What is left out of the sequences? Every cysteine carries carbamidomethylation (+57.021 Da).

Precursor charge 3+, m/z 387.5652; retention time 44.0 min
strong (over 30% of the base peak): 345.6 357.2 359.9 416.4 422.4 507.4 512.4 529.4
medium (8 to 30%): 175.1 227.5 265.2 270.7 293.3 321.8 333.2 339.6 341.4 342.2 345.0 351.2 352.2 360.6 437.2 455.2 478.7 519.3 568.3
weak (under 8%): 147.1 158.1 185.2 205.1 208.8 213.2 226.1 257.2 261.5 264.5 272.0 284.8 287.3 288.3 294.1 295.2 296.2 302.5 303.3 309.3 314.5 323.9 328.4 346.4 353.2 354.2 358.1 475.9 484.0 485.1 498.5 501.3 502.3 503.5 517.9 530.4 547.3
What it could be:
1) M[Oxidation]GINSILLRK - confident, 99%
Precursor error: -0.8 ppm; Stretches of unproven order: N4-S5
Assigned peaks: 147.1 -> y1+ +K | 303.3 -> y2+ +R | 416.4 -> y3+ +L | 529.4 -> y4+ +L | 265.2 -> y4++ | 321.8 -> y5++ +I | 422.4 -> y7++ +NS | 478.7 -> y8++ +I | 507.4 -> y9++ +G | 205.1 -> b2+ +M[Oxidation]G | 519.3 -> b5+ +INS | 530.4 -> y4+ isotope

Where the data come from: The study's record names Mus musculus and Rattus norvegicus. The sample: material: brain membrane fraction; treatment: affinity purification with anti-GBRA1; method: Orbitrap Elite, CID top10. The peptides come from proteins digested with trypsin. Ion dissociation was performed by CID. Fragment tolerance: 0.5 m/z.